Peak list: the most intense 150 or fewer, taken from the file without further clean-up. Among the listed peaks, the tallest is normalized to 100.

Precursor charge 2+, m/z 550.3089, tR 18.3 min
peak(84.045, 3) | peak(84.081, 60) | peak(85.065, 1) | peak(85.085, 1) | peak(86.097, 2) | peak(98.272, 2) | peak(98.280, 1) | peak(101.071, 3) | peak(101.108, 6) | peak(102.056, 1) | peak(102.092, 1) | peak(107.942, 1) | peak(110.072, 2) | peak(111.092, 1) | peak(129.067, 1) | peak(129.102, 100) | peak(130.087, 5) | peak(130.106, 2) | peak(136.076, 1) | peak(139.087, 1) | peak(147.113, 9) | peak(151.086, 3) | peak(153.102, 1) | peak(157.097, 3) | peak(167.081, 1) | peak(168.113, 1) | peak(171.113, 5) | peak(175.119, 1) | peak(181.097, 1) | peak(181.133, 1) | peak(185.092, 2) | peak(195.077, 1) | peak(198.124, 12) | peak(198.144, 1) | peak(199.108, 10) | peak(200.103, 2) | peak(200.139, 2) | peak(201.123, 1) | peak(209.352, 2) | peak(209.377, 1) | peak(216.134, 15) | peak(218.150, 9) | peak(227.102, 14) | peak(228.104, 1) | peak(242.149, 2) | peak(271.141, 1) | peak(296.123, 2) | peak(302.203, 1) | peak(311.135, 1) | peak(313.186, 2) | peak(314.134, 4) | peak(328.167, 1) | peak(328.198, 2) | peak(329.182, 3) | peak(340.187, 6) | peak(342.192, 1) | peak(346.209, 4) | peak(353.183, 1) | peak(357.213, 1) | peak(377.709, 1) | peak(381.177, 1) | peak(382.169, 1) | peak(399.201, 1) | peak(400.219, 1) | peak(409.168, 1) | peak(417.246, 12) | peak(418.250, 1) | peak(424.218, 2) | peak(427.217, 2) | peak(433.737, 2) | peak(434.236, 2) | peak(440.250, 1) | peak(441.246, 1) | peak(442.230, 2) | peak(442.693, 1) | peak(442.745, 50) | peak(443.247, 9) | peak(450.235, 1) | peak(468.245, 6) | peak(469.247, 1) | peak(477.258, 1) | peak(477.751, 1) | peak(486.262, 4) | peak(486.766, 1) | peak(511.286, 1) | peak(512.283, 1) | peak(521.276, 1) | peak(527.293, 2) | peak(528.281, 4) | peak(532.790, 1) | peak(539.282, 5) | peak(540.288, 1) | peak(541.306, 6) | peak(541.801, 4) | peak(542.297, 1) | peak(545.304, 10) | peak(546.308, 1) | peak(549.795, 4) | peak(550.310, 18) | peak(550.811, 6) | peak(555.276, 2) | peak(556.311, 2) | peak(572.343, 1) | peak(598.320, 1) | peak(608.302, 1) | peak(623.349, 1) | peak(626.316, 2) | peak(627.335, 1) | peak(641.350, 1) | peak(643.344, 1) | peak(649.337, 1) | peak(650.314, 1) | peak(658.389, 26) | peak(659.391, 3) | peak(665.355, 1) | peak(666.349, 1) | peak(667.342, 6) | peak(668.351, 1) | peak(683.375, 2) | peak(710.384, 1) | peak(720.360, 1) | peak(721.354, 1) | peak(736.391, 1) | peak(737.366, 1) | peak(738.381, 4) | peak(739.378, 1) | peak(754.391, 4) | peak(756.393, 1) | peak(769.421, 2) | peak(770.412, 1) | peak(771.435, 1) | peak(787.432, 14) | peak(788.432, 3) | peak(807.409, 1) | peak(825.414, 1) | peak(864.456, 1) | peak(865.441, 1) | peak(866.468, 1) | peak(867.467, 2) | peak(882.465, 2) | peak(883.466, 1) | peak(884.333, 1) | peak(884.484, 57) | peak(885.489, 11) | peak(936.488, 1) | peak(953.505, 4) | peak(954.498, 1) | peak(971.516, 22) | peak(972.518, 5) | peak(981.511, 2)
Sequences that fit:
1. KSPELQAQAK, 99%
Modified residues: none
Theoretical neutral mass: 1098.6033 Da
Precursor error: -0.1 ppm
Explained intensity: 88%
Backbone bonds with an ion: 9 of 9
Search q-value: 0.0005
Precursor neutral mass: 1098.603 Da
Order not shown by the fragments: none
Matched peaks: 84.045: immonium E-H2O, 84.081: immonium K-NH3, 85.085: immonium K-NH3 M+1, 86.097: immonium L/I, 101.071: immonium Q, 101.108: a_1, 102.056: immonium E, 129.102: y_1-H2O, 130.087: y_1-NH3, 130.106: y_1-H2O M+1, 147.113: y_1, 157.097: int SP-CO, 167.081: int SP-H2O, 185.092: int SP, 198.124: b_2-H2O, 199.108: b_2-NH3, 200.103: int QA, 200.139: y_2-H2O, 201.123: y_2-NH3, 216.134: b_2, 218.150: y_2, 227.102: int PE, 228.104: int PE M+1, 242.149: int LQ, 271.141: int AQA, 296.123: int SPE-H2O, 313.186: b_3, 314.134: int SPE, 328.198: y_3-H2O, 329.182: y_3-NH3, 340.187: int PEL, 342.192: b_6^2, 346.209: y_3, 377.709: b_7^2, 399.201: int QAQA, 400.219: y_4-NH3, 417.246: y_4, 418.250: y_4 M+1, 424.218: b_4-H2O, 427.217: int SPEL, 433.737: y_8-H2O^2, 434.236: y_8-H2O^2 M+1, 441.246: int LQAQ, 442.230: b_4, 442.745: y_8^2, 443.247: y_8^2 M+1, 468.245: int PELQ, 469.247: int PELQ M+1, 477.258: b_9^2, 477.751: y_9-NH3^2, 486.262: y_9^2, 486.766: y_9^2 M+1, 528.281: y_5-NH3, 539.282: int PELQA, 540.288: int PELQA M+1, 541.306: parent-H2O^2, 541.801: parent-NH3^2, 542.297: parent-NH3^2 M+1, 545.304: y_5, 546.308: y_5 M+1, 550.310: parent^2, 550.811: parent^2 M+1, 658.389: y_6, 659.391: y_6 M+1, 666.349: b_6-NH3, 667.342: int PELQAQ, 668.351: int PELQAQ M+1, 683.375: b_6, 769.421: y_7-H2O, 770.412: y_7-NH3, 787.432: y_7, 788.432: y_7 M+1, 864.456: b_8-H2O, 865.441: b_8-NH3, 866.468: y_8-H2O, 882.465: b_8, 883.466: b_8 M+1, 884.484: y_8, 885.489: y_8 M+1, 936.488: b_9-NH3, 953.505: b_9, 971.516: y_9, 972.518: y_9 M+1

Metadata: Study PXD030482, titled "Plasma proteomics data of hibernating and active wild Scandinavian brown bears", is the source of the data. The origin of the sample is Ursus arctos arctos. Recorded for this sample: material: blood plasma (EDTA); extract: 50K MWCO filter permeate. Proteolysis was carried out with trypsin. Precursors were fragmented using HCD; instrument: Q Exactive HF.